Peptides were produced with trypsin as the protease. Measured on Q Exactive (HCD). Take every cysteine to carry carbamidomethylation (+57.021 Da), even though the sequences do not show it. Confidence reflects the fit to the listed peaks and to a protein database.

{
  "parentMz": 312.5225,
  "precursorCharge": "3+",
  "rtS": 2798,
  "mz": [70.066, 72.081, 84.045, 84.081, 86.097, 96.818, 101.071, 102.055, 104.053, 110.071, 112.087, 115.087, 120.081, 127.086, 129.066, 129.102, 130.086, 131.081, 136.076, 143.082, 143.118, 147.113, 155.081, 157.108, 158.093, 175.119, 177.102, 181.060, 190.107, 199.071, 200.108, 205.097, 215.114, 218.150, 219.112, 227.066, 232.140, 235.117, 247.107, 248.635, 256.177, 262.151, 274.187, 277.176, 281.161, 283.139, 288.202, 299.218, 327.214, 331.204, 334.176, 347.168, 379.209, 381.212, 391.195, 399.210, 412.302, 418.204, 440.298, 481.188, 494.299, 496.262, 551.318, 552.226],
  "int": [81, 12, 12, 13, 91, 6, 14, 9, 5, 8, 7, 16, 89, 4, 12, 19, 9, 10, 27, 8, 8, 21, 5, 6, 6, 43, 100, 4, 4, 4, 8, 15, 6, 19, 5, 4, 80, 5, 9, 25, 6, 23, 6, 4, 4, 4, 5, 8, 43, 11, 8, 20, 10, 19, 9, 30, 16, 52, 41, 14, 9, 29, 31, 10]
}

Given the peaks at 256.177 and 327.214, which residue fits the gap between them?
Gap: 71.037 | Match: alanine (A) | Residue mass: 71.037

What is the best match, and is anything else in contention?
{"RVALPHSR": 0.99}

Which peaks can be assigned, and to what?
y1 175.119, y2 262.151, y3 399.210, y3++ 200.108, y4 496.262, y4++ 248.635, b2 256.177, b3 327.214, b4 440.298, y1-H2O 157.108, y1-NH3 158.093, b2-NH3++ 120.081, a3 299.218, a4 412.302, int(PH) 235.117, imm P 70.066, imm V 72.081, imm L/I 86.097, imm H 110.071, imm R-NH3 112.087

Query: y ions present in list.
y1, y2, y3 and y4.

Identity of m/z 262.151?
You are looking at y2 at m/z 262.151, which corresponds to the last 2 residues (SR), charge 1+.

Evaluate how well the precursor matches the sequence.
The calculated m/z is 312.5226, so the error is -0.4 ppm.

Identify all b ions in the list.
b2, b3 and b4.